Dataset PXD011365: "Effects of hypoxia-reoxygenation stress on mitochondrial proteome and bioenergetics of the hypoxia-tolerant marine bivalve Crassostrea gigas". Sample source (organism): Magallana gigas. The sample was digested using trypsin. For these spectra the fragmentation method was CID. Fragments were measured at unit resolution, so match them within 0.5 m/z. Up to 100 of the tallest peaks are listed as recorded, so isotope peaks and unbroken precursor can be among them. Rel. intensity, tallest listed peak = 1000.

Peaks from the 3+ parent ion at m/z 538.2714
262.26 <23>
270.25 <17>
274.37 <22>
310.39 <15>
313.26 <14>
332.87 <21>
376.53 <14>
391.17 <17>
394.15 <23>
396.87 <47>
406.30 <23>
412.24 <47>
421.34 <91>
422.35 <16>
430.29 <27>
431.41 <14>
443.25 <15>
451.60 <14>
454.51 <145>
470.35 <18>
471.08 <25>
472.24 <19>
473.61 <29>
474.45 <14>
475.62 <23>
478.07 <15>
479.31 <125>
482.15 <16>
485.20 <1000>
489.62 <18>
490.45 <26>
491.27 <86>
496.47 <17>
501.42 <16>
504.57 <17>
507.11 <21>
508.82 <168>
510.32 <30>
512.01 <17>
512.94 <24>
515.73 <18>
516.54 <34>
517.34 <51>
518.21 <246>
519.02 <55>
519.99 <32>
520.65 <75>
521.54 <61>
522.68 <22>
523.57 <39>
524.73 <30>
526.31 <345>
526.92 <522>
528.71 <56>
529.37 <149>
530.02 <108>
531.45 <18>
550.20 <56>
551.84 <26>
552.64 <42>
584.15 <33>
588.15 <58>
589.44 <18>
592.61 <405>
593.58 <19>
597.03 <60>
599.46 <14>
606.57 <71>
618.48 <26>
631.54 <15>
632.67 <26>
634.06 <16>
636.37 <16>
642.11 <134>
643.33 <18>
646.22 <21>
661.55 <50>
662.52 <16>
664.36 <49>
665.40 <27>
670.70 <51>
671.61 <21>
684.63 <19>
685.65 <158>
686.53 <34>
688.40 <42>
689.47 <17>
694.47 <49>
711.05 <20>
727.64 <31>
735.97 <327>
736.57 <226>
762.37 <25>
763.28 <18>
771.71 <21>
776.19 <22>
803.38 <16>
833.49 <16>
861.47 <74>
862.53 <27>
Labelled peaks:
421.34	y3 +FVR
664.36	y5 +NE
454.51	y7++ +DK
592.61	y9++ +FE
642.11	y10++ +V
685.65	y11++ +S
735.97	y12++ +T
491.27	y12+++
430.29	b5
422.35	y3 isotope
665.40	y5 isotope
Interpretation: AATSVFEDKNEFVR
Match confidence: 99%
Modified residues: none | Theoretical neutral mass: 1611.7893 Da | Precursor mass error: +1.9 ppm | Matched intensity: 22% | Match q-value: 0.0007 | Measured neutral mass: 1611.792 Da | Residues the ladder does not order: F6-E7, D8-K9, N10-E11, F12-R14